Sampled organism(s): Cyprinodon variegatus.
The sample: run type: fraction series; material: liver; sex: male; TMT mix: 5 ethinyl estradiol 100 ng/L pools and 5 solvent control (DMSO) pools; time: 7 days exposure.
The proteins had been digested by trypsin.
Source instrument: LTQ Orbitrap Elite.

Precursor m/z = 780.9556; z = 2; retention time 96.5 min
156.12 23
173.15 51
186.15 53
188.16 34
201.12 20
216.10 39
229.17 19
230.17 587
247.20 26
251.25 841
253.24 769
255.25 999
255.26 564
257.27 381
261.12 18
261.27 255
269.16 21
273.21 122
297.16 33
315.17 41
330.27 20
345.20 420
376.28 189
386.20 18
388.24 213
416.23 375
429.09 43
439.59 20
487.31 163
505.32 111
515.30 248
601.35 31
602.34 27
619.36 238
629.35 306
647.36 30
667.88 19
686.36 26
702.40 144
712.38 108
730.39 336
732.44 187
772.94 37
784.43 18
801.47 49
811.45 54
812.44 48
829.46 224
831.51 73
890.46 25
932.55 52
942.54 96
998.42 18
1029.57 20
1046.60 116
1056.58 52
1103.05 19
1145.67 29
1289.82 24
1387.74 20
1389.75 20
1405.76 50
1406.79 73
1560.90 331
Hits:
1. [+229.1629]-DAVNTVINEK[+229.1629]: secure, 99%
Modifications: a TMT 6/10/11-plex tag on the N-terminus and a TMT 6/10/11-plex tag on K10
Mass error: +2.7 ppm
Intensity explained: 51%
Bonds covered: 9 of 9
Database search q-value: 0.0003
Protein: UDP-glucuronosyltransferase (A0A3Q2D3K9)
Location: 426-435
Precursor neutral mass: 1559.897 Da
Assignments:
156.12 23 unassigned
173.15 51 unassigned
186.15 53 unassigned
188.16 34 unassigned
201.12 20 unassigned
216.10 39 unassigned
229.17 19 unassigned
230.17 587 intact tag
247.20 26 unassigned
251.25 841 unassigned
253.24 769 unassigned
255.25 999 unassigned
255.26 564 unassigned
257.27 381 unassigned
261.12 18 unassigned
261.27 255 unassigned
269.16 21 unassigned
273.21 122 unassigned
297.16 33 int VNT-H2O
315.17 41 int VNT
330.27 20 unassigned
345.20 420 b1
376.28 189 y1
386.20 18 int AVNT
388.24 213 a2
416.23 375 b2
429.09 43 unassigned
439.59 20 unassigned
487.31 163 a3
505.32 111 y2
515.30 248 b3
601.35 31 y3-H2O
602.34 27 y3-NH3
619.36 238 y3
629.35 306 b4
647.36 30 unassigned
667.88 19 unassigned
686.36 26 unassigned
702.40 144 a5
712.38 108 b5-H2O
730.39 336 b5
732.44 187 y4
772.94 37 unassigned
784.43 18 unassigned
801.47 49 a6
811.45 54 b6-H2O
812.44 48 b6-NH3
829.46 224 b6
831.51 73 y5
890.46 25 unassigned
932.55 52 y6
942.54 96 b7
998.42 18 unassigned
1029.57 20 y7-NH3
1046.60 116 y7
1056.58 52 b8
1103.05 19 unassigned
1145.67 29 y8
1289.82 24 unassigned
1387.74 20 unassigned
1389.75 20 unassigned
1405.76 50 unassigned
1406.79 73 unassigned
1560.90 331 prec